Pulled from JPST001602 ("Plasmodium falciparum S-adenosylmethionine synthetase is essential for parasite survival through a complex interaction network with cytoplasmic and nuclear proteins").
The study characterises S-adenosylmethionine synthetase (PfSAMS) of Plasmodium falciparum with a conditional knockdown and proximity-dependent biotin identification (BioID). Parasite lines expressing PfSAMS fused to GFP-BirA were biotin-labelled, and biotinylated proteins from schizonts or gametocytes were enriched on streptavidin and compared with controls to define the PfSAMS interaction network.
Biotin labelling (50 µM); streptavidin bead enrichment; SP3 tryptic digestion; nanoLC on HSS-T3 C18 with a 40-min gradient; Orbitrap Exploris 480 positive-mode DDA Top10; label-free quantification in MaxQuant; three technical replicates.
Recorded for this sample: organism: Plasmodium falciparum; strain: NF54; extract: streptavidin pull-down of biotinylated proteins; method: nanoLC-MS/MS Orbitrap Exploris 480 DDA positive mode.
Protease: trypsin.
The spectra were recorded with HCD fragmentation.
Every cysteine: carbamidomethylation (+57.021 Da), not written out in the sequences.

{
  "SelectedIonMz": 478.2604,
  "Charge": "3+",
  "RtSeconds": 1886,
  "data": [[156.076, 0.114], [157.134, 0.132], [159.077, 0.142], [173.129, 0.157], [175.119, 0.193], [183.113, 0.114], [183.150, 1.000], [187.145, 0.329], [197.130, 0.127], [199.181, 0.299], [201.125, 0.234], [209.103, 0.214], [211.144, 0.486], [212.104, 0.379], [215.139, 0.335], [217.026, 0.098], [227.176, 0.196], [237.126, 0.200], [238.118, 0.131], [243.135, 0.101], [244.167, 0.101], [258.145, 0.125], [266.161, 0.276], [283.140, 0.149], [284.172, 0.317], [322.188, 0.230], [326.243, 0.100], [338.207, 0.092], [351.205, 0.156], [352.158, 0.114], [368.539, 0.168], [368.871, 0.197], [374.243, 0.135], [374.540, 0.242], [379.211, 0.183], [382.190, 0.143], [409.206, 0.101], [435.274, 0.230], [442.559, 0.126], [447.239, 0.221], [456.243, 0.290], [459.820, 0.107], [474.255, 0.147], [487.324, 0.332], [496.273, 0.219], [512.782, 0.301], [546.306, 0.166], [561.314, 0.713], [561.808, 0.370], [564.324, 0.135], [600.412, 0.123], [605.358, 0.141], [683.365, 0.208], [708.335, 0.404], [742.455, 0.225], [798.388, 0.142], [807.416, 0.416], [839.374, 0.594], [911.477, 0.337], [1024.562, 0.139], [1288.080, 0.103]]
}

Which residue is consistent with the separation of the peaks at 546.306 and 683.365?
The gap is 137.059, which matches histidine (H), residue mass 137.059.

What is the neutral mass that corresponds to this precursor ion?
Neutral mass: 1431.759 Da; formula: (m/z − 1.00728) × 3.

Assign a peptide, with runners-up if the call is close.
* [Gln->pyro-Glu]-QSLPIIDHVYHK - 99%

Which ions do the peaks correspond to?
561.314 [y9++]; 911.477 [y7+]; 284.172 [y2+]; 512.782 [y8++]; 456.243 [y7++]; 266.161 [y2-H2O+]; 374.540 [y9+++]; 447.239 [y3+]; 683.365 [y5+]; 546.306 [y4+]; 798.388 [y6+]; 1024.562 [y8+]; 409.206 [b4+]